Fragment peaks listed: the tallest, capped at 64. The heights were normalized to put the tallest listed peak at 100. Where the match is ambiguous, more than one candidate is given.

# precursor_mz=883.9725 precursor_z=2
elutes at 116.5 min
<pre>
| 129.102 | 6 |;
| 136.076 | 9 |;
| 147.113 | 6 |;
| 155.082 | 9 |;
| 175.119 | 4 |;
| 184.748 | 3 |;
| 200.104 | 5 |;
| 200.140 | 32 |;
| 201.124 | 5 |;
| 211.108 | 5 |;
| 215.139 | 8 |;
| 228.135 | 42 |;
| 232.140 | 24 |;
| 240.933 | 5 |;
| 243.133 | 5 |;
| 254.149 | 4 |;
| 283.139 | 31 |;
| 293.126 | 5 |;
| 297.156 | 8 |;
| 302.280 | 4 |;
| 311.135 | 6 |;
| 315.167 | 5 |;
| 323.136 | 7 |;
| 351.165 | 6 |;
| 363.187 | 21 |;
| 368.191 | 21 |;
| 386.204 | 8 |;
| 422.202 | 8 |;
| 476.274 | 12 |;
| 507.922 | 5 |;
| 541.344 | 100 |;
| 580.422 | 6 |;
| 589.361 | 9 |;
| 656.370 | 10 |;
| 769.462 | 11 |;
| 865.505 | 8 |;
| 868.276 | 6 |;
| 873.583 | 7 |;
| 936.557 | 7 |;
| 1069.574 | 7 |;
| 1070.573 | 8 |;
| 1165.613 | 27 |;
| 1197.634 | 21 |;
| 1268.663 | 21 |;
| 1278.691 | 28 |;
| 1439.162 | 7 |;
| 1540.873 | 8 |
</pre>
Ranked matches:
1) NLSALAQDNALDPVIGR (0.99)
Theoretical neutral mass: 1765.9323 Da; Precursor mass error: -1.0 ppm; Precursor neutral mass: 1765.930 Da; Order not shown by the fragments: N1-L2, D8-A10, P13-I15
Assigned peaks:
<pre>
| 129.102 | 6 | (none);
| 136.076 | 9 | (none);
| 147.113 | 6 | (none);
| 155.082 | 9 | (none);
| 175.119 | 4 | (y1);
| 184.748 | 3 | (none);
| 200.104 | 5 | (internal AQ);
| 200.140 | 32 | (a2);
| 201.124 | 5 | (internal LS);
| 211.108 | 5 | (b2-NH3);
| 215.139 | 8 | (none);
| 228.135 | 42 | (b2);
| 232.140 | 24 | (y2);
| 240.933 | 5 | (none);
| 243.133 | 5 | (none);
| 254.149 | 4 | (none);
| 283.139 | 31 | (none);
| 293.126 | 5 | (none);
| 297.156 | 8 | (b3-H2O);
| 302.280 | 4 | (none);
| 311.135 | 6 | (none);
| 315.167 | 5 | (b3);
| 323.136 | 7 | (none);
| 351.165 | 6 | (none);
| 363.187 | 21 | (none);
| 368.191 | 21 | (b4-H2O);
| 386.204 | 8 | (b4);
| 422.202 | 8 | (none);
| 476.274 | 12 | (none);
| 507.922 | 5 | (none);
| 541.344 | 100 | (y5);
| 580.422 | 6 | (none);
| 589.361 | 9 | (none);
| 656.370 | 10 | (y6);
| 769.462 | 11 | (y7);
| 865.505 | 8 | (none);
| 868.276 | 6 | (none);
| 873.583 | 7 | (none);
| 936.557 | 7 | (none);
| 1069.574 | 7 | (y10);
| 1070.573 | 8 | (y10 isotope);
| 1165.613 | 27 | (none);
| 1197.634 | 21 | (y11);
| 1268.663 | 21 | (y12);
| 1278.691 | 28 | (none);
| 1439.162 | 7 | (none);
| 1540.873 | 8 | (none)
</pre>

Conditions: The sample: organism: Helicobacter pylori. The peptides come from proteins digested with trypsin.